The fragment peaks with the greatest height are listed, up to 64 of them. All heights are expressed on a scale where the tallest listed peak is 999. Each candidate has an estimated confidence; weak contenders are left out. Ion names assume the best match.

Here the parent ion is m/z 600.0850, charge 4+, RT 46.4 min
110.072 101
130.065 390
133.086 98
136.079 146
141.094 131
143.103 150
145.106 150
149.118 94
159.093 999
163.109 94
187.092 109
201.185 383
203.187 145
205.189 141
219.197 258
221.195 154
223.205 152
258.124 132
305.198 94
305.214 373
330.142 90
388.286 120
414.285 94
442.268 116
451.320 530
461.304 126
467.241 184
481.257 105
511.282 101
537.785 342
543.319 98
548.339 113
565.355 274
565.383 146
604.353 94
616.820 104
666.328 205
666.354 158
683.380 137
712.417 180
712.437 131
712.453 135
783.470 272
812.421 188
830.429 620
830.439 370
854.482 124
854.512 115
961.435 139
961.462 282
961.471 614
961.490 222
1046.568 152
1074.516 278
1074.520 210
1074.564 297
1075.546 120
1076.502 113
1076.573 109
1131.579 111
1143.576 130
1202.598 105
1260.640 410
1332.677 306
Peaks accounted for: 451.32 y1, 565.36 y2, 712.44 y3, 783.47 y4, 854.51 y5, 442.27 b1, 830.43 b5, 961.47 b6, 1074.56 b7, 537.79 b7++, 1260.64 b8, 666.33 b9++, 548.34 y2-NH3, 683.38 b4-H2O, 812.42 b5-H2O, 414.29 a1, 1046.57 a7, 258.12 internal-WA, 110.07 Imm-H, 159.09 Imm-W, 305.21 cleaved tag
Best candidate: (+304.21)-HSATEMIWAVLAAFNK(+304.21) 99%
Modified residues: an iTRAQ 8-plex tag on the N-terminus and an iTRAQ 8-plex tag on K16 | Calculated monoisotopic mass: 2396.3136 Da | Mass error: -1.1 ppm | Measured neutral mass: 2396.311 Da

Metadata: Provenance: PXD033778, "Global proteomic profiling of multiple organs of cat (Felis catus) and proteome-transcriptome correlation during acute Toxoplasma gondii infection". Origin (species): Felis catus. Recorded for this sample: time: 7 days post-infection. Protease used: trypsin. The instrument in this experiment was TripleTOF 5600.